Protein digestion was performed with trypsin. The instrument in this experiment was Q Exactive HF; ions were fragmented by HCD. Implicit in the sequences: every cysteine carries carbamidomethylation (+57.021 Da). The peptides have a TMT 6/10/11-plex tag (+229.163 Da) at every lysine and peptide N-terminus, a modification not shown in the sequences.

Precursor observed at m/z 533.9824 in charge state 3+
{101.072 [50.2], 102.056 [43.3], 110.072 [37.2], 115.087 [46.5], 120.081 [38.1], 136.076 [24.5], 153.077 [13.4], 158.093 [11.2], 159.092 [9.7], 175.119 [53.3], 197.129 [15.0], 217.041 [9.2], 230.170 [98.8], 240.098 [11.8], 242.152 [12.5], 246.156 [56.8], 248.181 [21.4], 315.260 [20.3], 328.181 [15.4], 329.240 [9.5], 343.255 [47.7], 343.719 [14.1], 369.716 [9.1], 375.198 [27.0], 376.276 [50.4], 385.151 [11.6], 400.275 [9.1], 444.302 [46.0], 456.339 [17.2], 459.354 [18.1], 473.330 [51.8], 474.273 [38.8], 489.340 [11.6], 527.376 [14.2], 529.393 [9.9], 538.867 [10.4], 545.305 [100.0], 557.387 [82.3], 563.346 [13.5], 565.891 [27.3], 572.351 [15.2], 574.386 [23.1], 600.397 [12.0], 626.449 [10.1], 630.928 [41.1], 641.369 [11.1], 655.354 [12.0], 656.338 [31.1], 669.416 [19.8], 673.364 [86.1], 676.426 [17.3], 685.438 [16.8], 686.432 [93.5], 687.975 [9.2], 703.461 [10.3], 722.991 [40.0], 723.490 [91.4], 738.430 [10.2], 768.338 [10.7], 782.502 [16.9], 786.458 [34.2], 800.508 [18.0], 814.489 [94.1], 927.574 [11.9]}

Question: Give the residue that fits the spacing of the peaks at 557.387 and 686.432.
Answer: The gap amounts to 129.045; the matching residue is glutamate (E) at residue mass 129.043.

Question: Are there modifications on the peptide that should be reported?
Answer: Modifications to report: none.

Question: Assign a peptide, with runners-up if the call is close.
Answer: LTLEQLQAVEAR (confidence 99%)

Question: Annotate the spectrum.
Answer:
y5+ 545.305
whole tag 230.170
b5+ 814.489
b4+ 686.432
y6+ 673.364
b3+ 557.387
y2+ 246.156
y1+ 175.119
Q immonium 101.072
b1+ 343.255
b2+ 444.302
E immonium 102.056
y4+ 474.273
y6-NH3+ 656.338
y3+ 375.198
a1+ 315.260
y6-H2O++ 328.181
int. QL 242.152
y6-H2O+ 655.354
b6+ 927.574
y1-NH3+ 158.093
a3+ 529.393

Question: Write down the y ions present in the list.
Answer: y1, y2, y3, y4, y5 and y6.

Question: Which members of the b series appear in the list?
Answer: b1, b2, b3, b4, b5 and b6.

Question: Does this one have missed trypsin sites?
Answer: It has none.

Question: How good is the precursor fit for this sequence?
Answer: The expected m/z is 533.9804, making the error +3.7 ppm.